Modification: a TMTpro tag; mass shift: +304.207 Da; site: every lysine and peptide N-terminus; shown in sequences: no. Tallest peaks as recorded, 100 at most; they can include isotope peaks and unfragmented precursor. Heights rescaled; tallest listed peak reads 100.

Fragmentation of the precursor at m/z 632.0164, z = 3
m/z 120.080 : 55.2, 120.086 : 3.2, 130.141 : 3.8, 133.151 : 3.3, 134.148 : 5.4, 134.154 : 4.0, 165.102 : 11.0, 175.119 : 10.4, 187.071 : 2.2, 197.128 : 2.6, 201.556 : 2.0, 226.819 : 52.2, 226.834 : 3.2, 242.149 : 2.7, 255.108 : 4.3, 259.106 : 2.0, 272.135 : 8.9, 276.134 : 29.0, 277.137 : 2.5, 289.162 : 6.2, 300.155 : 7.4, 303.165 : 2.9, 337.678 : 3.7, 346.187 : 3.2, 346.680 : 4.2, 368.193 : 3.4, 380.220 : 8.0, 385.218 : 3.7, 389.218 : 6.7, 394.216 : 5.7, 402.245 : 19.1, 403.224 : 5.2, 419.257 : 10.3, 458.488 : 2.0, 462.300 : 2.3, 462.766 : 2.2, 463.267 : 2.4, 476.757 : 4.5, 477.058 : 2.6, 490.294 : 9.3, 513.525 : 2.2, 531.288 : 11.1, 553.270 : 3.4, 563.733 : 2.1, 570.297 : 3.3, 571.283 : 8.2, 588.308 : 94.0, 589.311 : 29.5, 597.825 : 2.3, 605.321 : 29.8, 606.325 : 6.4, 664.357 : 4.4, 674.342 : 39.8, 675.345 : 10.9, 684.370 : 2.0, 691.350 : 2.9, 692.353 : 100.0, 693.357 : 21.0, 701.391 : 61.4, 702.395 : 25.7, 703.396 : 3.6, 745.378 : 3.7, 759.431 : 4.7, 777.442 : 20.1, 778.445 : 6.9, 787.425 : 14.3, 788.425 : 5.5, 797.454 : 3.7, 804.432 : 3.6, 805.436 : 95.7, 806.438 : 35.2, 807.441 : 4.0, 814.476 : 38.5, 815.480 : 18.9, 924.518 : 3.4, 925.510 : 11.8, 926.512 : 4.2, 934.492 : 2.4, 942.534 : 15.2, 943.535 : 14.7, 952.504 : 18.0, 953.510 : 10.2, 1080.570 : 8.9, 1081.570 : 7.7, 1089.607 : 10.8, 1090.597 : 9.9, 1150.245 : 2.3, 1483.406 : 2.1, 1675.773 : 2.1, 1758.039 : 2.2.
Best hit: NADSIFQLLGELNR
Match confidence: 99%
Lower-ranked matches: -
Mods: only the fixed ones
Molecular formula: C77[13C]7H137N21[15N]2O26
Calculated mass: 1893.0281 Da
Mass error: -0.4 ppm
Intensity explained: 85%
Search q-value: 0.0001
Order not fixed by the main ion series: none
Peak identities:
F immonium 120.080
reporter 130.141
reporter 133.151
reporter 134.148
reporter 134.154
y1 175.119
internal AD 187.071
internal QL 242.149
y2-NH3 272.135
internal FQ 276.134
internal FQ 13C 277.137
y2 289.162
internal LGE 300.155
y3-NH3 385.218
internal IFQ 389.218
y3 402.245
b1 419.257
a2 462.300
y8-H2O^2 462.766
y8-H2O^2 13C 463.267
b2 490.294
y4 531.288
y5-H2O 570.297
y5-NH3 571.283
y5 588.308
y5 13C 589.311
b3 605.321
b3 13C 606.325
a4 664.357
b4-H2O 674.342
b4-H2O 13C 675.345
y6-NH3 684.370
b4 692.353
b4 13C 693.357
y6 701.391
y6 13C 702.395
y6 13C2 703.396
a5 777.442
a5 13C 778.445
b5-H2O 787.425
b5-H2O 13C 788.425
y7-NH3 797.454
b5 805.436
b5 13C 806.438
b5 13C2 807.441
y7 814.476
y7 13C 815.480
y8-H2O 924.518
y8-NH3 925.510
y8-NH3 13C 926.512
b6-H2O 934.492
y8 942.534
y8 13C 943.535
b6 952.504
b6 13C 953.510
b7 1080.570
b7 13C 1081.570
y9 1089.607

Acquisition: Digestion enzyme: trypsin. Instrument for these spectra: Orbitrap Fusion Lumos.